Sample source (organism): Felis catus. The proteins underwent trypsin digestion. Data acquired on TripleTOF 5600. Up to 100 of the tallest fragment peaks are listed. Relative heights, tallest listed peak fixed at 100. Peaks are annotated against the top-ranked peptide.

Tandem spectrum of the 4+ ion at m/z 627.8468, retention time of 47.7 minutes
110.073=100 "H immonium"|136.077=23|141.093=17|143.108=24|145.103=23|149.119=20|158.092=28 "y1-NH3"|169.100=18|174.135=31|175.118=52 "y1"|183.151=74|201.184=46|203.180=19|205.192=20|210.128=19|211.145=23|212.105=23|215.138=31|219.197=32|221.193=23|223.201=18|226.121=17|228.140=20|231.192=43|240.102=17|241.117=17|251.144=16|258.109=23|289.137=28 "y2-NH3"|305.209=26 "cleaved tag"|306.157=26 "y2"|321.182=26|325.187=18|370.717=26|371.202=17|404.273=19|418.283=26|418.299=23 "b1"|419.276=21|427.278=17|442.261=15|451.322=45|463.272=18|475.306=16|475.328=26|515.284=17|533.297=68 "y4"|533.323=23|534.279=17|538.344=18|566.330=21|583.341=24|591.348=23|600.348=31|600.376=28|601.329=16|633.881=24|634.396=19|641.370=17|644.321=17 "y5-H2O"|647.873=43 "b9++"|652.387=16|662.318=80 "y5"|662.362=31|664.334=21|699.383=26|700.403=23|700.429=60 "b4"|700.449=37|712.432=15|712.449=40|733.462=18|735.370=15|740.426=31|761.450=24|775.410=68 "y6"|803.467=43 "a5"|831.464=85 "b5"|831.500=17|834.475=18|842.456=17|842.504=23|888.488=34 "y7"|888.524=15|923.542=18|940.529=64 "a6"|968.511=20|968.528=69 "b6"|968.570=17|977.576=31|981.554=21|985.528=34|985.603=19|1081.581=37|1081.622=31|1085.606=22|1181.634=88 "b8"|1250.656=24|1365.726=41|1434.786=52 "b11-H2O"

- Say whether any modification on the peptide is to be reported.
  Yes, the following: an iTRAQ 8-plex tag on the N-terminus.

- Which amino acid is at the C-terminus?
  R = arginine.

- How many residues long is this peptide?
  Number of residues: 20.

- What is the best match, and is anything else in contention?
  [+304.2054]-LGPQMHVNLASAPLLEQVMR (confident, 99%)

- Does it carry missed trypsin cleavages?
  There are none.

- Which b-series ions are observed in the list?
  b1, b4, b5, b6, b8 and b9.

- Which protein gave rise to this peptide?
  Cytochrome P450 family 27 subfamily A member 1 (CYP27A1, A0ABI7YWZ8), residues 103 to 122.

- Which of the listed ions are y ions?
  y1, y2, y4, y5, y6 and y7.